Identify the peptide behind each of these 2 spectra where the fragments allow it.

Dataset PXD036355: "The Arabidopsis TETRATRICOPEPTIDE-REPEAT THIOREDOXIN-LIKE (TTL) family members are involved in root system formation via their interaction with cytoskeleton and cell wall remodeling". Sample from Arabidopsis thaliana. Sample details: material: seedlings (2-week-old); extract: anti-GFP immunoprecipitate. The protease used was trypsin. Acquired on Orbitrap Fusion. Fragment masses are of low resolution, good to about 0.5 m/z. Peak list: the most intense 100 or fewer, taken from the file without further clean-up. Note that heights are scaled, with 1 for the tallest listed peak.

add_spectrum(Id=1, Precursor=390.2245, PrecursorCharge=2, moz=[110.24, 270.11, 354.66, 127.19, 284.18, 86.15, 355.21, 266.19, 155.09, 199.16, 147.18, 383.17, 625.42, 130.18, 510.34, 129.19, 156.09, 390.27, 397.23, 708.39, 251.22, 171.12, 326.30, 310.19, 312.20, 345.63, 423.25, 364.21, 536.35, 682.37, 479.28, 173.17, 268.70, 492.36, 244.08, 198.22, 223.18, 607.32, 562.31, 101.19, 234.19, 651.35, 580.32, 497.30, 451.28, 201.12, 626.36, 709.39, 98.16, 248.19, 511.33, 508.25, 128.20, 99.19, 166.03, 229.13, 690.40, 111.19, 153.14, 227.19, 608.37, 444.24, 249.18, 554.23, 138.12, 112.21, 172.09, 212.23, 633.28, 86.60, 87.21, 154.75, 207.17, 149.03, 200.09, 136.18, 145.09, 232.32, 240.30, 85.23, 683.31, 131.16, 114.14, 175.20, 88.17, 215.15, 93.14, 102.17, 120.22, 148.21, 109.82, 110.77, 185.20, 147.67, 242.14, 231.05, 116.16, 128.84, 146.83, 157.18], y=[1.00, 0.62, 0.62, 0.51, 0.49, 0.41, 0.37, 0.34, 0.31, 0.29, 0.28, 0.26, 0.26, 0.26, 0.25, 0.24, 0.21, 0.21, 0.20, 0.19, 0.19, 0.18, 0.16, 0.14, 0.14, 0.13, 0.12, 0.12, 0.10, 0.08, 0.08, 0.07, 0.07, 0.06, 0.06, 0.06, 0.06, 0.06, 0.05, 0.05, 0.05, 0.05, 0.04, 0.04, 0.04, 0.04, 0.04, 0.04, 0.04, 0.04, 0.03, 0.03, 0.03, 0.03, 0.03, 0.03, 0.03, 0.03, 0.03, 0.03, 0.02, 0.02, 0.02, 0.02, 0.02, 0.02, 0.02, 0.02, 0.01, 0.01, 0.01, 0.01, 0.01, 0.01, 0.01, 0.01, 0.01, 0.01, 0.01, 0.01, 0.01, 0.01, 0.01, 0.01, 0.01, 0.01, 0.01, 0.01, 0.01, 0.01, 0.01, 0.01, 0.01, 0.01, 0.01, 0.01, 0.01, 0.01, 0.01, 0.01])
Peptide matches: no reliable match

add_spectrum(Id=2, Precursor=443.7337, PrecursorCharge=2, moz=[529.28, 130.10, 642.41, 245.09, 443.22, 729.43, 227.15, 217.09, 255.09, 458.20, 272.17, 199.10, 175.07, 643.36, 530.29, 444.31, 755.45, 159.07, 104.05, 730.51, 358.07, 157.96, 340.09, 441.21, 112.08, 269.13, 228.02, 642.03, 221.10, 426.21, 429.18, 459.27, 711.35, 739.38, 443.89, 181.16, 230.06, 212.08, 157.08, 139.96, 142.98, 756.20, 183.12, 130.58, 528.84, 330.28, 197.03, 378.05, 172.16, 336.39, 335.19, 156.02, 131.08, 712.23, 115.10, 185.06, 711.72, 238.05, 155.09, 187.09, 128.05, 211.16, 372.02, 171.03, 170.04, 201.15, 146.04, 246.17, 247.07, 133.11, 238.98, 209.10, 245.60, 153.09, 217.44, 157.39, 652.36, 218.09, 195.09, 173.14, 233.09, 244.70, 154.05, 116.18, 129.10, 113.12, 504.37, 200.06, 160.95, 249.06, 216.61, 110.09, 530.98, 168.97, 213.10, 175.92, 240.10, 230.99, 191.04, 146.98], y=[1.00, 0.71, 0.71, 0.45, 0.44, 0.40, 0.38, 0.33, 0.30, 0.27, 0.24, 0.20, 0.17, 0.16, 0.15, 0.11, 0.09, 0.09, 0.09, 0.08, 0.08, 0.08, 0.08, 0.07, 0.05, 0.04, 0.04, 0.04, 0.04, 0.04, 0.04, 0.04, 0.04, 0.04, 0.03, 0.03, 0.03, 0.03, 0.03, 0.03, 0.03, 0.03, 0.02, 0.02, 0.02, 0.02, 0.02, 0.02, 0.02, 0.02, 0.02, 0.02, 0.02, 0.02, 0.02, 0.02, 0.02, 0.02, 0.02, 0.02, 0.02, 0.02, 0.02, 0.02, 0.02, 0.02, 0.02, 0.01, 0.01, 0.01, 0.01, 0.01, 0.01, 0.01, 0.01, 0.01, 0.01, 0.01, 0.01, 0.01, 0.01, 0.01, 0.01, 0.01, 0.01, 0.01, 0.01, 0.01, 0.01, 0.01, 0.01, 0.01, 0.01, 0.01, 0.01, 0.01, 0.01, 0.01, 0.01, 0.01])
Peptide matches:
* (+26.02)-MSIAWPR (high, 85%)
What each peak is: 529.28 [y(4)] | 130.10 [a(1)] | 642.41 [y(5)] | 245.09 [b(2)] | 729.43 [y(6)] | 227.15 [b(2)-H2O] | 217.09 [a(2)] | 255.09 [y(2)-NH3] | 458.20 [y(3)] | 272.17 [y(2)] | 175.07 [y(1)] | 643.36 [y(5)+i] | 530.29 [y(4)+i] | 159.07 [Imm-W] | 104.05 [Imm-M] | 730.51 [y(6)+i] | 358.07 [b(3)] | 157.96 [b(1)] | 340.09 [b(3)-H2O] | 441.21 [y(3)-NH3] | 429.18 [b(4)] | 459.27 [y(3)+i] | 711.35 [y(6)-H2O] | 157.08 [y(1)-H2O] | 330.28 [a(3)]